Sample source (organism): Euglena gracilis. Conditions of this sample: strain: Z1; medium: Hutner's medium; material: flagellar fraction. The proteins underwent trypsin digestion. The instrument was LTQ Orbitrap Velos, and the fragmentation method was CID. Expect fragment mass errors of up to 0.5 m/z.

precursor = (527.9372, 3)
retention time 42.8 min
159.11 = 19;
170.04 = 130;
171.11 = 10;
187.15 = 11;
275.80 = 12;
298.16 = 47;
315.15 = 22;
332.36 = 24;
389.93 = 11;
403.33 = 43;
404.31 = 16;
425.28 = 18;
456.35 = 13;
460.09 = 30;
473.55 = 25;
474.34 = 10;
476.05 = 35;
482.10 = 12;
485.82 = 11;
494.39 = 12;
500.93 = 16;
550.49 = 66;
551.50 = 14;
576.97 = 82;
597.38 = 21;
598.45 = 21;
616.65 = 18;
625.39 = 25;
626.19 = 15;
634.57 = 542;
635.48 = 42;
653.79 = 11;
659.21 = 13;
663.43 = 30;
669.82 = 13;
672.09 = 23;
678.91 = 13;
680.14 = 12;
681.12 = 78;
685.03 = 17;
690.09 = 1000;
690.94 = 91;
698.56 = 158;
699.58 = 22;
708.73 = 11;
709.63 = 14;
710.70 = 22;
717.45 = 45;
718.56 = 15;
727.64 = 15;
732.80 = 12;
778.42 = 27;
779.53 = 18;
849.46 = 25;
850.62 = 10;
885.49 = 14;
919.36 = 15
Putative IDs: {"WQDTTTADLFAGKK": "very high, 99%"}
Elemental formula: C71H108N18O23
Theoretical neutral mass: 1580.7835 Da
Intensity explained: 37%
Backbone bonds with an ion: 9 of 13
Source protein: Peroxiredoxin (prx4, W8VMP7)
Residues: 28-41
Measured neutral mass: 1580.790 Da
Residues whose order the peaks leave open: A11-K14
Annotation:
mz,ion
298.16,b2-NH3
315.15,b2
403.33,y4
404.31,y4 13C
476.05,y9²⁺
550.49,y5
551.50,y5 13C
576.97,y11²⁺
625.39,y12-H2O²⁺
634.57,y12²⁺
663.43,y6
698.56,y13²⁺
778.42,y7
849.46,y8
850.62,y8 13C